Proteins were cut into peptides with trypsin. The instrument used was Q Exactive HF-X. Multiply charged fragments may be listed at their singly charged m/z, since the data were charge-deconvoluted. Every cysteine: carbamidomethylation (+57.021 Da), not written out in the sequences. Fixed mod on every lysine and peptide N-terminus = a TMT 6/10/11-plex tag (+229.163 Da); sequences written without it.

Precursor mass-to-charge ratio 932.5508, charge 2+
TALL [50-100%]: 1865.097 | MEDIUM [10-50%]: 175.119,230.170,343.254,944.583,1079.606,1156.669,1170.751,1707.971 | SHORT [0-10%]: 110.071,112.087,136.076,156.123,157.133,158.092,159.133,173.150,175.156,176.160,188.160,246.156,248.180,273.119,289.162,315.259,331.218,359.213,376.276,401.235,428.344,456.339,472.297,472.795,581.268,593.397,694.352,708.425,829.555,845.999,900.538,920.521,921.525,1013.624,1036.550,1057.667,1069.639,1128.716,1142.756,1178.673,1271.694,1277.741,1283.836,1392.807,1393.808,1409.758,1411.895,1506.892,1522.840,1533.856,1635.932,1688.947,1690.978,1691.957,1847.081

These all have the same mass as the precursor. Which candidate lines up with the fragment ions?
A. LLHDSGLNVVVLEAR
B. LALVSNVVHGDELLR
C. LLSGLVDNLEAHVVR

A, i.e. LLHDSGLNVVVLEAR. Matching b and y ions: 12 for A, 2 for B and 3 for C.

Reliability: 0.95
Labelled peaks: imm H at 110.071, imm R-NH3 at 112.087, y1-NH3 at 158.092, y1 at 175.119, whole tag at 230.170, y2 at 246.156, a1 at 315.259, b1 at 343.254, a2 at 428.344, b2 at 456.339, b3 at 593.397, b4 at 708.425, y10 at 1069.639, b8 at 1079.606, y11 at 1156.669, b9 at 1178.673, y12 at 1271.694, b10 at 1277.741